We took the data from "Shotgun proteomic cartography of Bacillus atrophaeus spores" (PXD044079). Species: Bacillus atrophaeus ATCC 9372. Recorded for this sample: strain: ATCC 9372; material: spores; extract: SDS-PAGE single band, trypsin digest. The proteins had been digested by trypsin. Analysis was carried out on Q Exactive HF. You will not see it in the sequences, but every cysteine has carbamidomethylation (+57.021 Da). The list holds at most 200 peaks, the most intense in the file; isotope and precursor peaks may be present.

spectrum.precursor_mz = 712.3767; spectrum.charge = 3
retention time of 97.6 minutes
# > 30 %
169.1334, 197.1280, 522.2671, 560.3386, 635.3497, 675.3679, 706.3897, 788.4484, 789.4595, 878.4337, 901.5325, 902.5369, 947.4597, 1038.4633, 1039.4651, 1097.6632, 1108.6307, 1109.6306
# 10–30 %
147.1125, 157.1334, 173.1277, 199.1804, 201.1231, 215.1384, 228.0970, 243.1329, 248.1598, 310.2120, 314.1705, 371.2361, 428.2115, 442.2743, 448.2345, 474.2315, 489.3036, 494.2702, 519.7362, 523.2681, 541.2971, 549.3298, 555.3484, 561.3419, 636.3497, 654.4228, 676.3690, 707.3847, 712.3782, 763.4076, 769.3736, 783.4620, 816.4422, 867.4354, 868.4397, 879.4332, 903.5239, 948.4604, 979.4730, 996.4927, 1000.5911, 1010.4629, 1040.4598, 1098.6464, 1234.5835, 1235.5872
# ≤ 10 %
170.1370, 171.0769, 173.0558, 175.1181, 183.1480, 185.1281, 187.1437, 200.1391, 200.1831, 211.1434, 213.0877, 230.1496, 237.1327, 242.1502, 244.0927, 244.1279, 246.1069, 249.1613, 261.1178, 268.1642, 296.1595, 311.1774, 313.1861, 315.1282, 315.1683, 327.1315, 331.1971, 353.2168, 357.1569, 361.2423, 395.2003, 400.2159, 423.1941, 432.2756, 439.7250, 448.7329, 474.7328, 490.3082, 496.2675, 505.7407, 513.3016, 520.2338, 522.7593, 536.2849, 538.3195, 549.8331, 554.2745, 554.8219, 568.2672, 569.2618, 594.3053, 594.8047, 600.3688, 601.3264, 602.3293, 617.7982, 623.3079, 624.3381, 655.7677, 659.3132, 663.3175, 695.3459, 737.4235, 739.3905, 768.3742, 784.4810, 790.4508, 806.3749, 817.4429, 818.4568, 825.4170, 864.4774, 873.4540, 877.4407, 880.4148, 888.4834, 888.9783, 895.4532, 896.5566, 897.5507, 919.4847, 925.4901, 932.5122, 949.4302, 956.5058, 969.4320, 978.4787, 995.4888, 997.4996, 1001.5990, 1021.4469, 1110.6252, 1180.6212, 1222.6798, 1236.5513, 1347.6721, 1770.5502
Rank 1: AVDHVIAGDCPVILDAGALTK
Estimated probability: 99%
Other possibilities: none found
PTMs: only the fixed ones; Calculated mass: 2134.1092 Da; Matched intensity: 58%; Bonds covered: 18 of 20; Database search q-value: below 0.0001; Protein: ADP-dependent (S)-NAD(P)H-hydrate dehydratase (nnrD, A0ABM5M2P8); Residues: 118-138; Neutral mass: 2134.108 Da
What each peak is:
  901.5325 y9
  1038.4633 b10
  788.4484 y8
  169.1334 internal-PV-CO
  675.3679 y7
  635.3497 b6
  1039.4651 b10 iso1
  902.5369 y9 iso1
  878.4337 b9
  522.2671 b5
  560.3386 y6
  197.1280 internal-PV
  706.3897 b7
  1097.6632 y11
  712.3782 precursor^3+
  676.3690 y7 iso1
  1234.5835 b12
  489.3036 y5
  1040.4598 b10 iso2
  248.1598 y2
  157.1334 internal-IA-CO
  879.4332 b9 iso1
  523.2681 b5 iso1
  636.3497 b6 iso1
  549.3298 y11^2+
  215.1384 internal-LT
  1000.5911 y10
  1235.5872 b12 iso1
  1010.4629 a10
  763.4076 b8
  519.7362 b10^2+
  147.1125 y1
  310.2120 internal-PVI
  561.3419 y6 iso1
  494.2702 a5
  423.1941 b4
  244.0927 internal-AGD
  361.2423 y3
  568.2672 b11^2+
  315.1282 internal-DAGA
  185.1281 internal-IA
  520.2338 b10^2+ iso1
  230.1496 y2-H2O
  1347.6721 b13
  538.3195 internal-PVILD
  170.1370 internal-PV-CO iso1
  313.1861 internal-AGAL
  439.7250 b9^2+
  490.3082 y5 iso1
  1001.5990 y10 iso1
  549.8331 y11^2+ iso1
  617.7982 b12^2+
  242.1502 internal-IAG
  432.2756 y4
  249.1613 y2 iso1
  395.2003 a4
  925.4901 y18^2+
  237.1327 internal-HV
  173.0558 internal-GD
  187.1437 internal-LT-CO
  357.1569 internal-CPV
Another precursor seems to contribute: SLNPDLEVIAPVR [z=2] - y1 175.1181, b2 201.1231, b3 315.1683, y3 371.2361, y4 442.2743, b7 769.3736, b8 868.4397, y8 896.5566, y10 1108.6307, y11 1222.6798